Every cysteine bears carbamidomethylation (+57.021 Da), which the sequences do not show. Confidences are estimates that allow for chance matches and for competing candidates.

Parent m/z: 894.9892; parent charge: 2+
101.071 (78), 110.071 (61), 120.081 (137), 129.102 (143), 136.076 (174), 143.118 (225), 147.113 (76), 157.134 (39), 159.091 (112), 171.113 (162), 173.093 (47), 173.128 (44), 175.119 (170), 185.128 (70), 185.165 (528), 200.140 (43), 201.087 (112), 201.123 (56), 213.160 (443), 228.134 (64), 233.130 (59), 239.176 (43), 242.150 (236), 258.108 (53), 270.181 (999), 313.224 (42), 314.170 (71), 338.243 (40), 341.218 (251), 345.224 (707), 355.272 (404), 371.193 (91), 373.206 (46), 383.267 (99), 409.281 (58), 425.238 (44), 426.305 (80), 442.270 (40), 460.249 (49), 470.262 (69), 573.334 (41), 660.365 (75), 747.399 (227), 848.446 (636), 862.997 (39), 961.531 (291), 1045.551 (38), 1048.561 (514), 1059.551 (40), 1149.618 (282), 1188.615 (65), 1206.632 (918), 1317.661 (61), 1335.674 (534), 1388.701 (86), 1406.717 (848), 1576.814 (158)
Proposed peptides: {"LVGIAEGTSITSSLDGLR": 0.99}
Modifications: none
Precursor mass error: +0.5 ppm
Bond coverage: 15 of 17
Assignments:
- 270.181: b3
- 1206.632: y12
- 1406.717: y14
- 345.224: y3
- 848.446: y8
- 1335.674: y13
- 185.165: a2
- 1048.561: y10
- 213.160: b2
- 355.272: a4
- 961.531: y9
- 1149.618: y11
- 341.218: int VGIA
- 242.150: int GIA
- 747.399: y7
- 143.118: int GI-CO
- 175.119: y1
- 171.113: int GI
- 1576.814: y16
- 201.087: int AE
- 383.267: b4
- 371.193: int GIAE
- 1388.701: y14-H2O
- 660.365: y6
- 314.170: int IAE
- 185.128: int IA
- 1188.615: y12-H2O
- 1317.661: y13-H2O
- 201.123: int SI
- 258.108: int AEG
- 460.249: y4
- 173.093: int AE-CO
- 173.128: int SI-CO
- 573.334: y5
- 157.134: int IA-CO

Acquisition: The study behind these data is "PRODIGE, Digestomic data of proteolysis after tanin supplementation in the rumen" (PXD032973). Sampled organism(s): Medicago x varia. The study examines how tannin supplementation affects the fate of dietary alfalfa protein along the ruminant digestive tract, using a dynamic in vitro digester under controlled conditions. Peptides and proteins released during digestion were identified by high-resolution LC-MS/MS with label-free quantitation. The protease here was trypsin.